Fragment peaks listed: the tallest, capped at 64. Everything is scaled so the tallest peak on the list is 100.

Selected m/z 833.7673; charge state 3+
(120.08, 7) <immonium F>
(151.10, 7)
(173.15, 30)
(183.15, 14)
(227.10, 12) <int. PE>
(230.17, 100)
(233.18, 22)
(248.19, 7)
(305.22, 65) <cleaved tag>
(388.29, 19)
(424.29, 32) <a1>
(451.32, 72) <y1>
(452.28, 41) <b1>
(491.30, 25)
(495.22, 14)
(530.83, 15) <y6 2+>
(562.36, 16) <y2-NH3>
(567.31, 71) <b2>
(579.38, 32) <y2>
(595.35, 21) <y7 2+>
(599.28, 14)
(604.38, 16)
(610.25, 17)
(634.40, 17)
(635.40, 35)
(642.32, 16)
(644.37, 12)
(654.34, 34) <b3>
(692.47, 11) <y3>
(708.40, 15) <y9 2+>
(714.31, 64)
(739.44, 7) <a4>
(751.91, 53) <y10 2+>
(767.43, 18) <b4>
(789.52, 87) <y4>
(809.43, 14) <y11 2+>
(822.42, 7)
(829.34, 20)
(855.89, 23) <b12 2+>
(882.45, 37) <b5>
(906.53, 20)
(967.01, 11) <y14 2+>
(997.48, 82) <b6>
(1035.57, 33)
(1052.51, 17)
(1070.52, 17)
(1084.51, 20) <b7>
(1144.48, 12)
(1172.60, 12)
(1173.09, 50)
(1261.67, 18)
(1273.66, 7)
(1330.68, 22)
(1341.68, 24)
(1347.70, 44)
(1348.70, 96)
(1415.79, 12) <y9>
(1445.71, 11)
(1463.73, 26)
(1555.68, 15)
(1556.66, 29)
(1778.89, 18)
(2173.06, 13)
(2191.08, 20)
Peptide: [TMTpro]-FDSLDDSPEERDPLQK[TMTpro]
Assignment confidence: 99%
PTMs: a TMTpro tag on the N-terminus and a TMTpro tag on K16; Molecular formula: C96[13C]14H173N23[15N]4O38; Explained intensity: 46%; Bonds covered: 13 of 15; Protein match: Succinate dehydrogenase assembly factor 4, mitochondrial (Sdhaf4, A6JJB3); Species: Rattus norvegicus; Measured neutral mass: 2498.280 Da

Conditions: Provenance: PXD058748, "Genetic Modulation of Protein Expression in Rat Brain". Organism(s): Rattus norvegicus. The sample: material: whole brain. Digested with trypsin. Data were collected with HCD fragmentation on Orbitrap Fusion.